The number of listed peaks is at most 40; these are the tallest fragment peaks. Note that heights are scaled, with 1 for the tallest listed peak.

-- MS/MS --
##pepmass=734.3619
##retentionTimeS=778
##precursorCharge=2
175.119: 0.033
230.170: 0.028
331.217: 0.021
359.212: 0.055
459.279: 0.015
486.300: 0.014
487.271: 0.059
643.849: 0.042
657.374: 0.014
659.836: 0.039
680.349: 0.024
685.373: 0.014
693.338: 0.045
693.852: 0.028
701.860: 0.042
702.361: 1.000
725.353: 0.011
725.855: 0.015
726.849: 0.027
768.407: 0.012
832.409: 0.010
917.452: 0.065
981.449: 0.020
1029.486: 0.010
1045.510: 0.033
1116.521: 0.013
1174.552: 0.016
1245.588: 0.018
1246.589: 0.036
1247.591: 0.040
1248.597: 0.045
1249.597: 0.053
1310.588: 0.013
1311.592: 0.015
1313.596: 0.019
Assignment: (+229.16)-EQPTM(+15.99)C(+57.02)TSLR - strong
Mods: a TMT 6/10/11-plex tag on the N-terminus, oxidation on M5 and carbamidomethylation on C6
Molecular formula: C56[13C]4H103N16[15N]O21S2
Theoretical neutral mass: 1466.7060 Da
Explained intensity: 73%
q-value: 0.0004
Taxon: Homo sapiens
Peak labels: y1 (175.119); tag ion (230.170); a1 (331.217); b1 (359.212); a2 (459.279); b2 (487.271); a4 (657.374); b4 (685.373); precursor-CH4SO(2+) (702.361); precursor-H2O(2+) (725.353); precursor-H2O(2+) iso1 (725.855); b5-CH4SO (768.407); b5 (832.409); y8-CH4SO (917.452); y8 (981.449); b7-CH4SO (1029.486); y9-CH4SO (1045.510); b8-CH4SO (1116.521)

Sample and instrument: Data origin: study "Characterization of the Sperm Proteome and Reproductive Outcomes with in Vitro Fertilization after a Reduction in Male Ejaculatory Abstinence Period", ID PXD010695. The sample material stems from Homo sapiens. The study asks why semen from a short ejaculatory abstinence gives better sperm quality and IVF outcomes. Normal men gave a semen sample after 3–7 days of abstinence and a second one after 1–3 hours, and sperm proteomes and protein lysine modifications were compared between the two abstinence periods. Conditions of this sample: material: sperm from semen; clinical group: normal. The sample was digested using trypsin. Fragmentation by HCD; spectra measured on Orbitrap Fusion.